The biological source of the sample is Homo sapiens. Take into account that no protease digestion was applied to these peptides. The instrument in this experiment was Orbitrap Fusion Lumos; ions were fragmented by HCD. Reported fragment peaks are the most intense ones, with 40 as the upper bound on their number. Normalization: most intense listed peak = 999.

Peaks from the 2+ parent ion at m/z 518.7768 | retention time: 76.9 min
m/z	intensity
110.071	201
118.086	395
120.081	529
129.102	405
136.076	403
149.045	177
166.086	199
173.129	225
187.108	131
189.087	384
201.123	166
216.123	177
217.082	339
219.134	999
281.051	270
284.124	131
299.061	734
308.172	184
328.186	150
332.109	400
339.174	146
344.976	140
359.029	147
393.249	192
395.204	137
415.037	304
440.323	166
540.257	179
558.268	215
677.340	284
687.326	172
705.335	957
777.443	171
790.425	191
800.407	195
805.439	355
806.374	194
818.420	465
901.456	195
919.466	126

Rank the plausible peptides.
GLHSYFITV
ID confidence: secure
Competing matches: n/a

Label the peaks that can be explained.
immonium H (110.071), y1 (118.086), immonium F (120.081), immonium Y (136.076), y2-H2O (201.123), y2 (219.134), b3 (308.172), b4 (395.204), b5-H2O (540.257), b5 (558.268), a6 (677.340), b6-H2O (687.326), b6 (705.335), a7 (790.425), b7-H2O (800.407), b7 (818.420), b8-H2O (901.456), b8 (919.466)

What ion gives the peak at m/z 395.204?
For m/z 395.204, the assignment is b4: the first 4 residues (GLHS), charge 1+.

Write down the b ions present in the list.
b3, b4, b5, b6, b7 and b8.

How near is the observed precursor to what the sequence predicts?
The error is +0.1 ppm relative to the theoretical m/z of 518.7767.

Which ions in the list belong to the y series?
y1 and y2.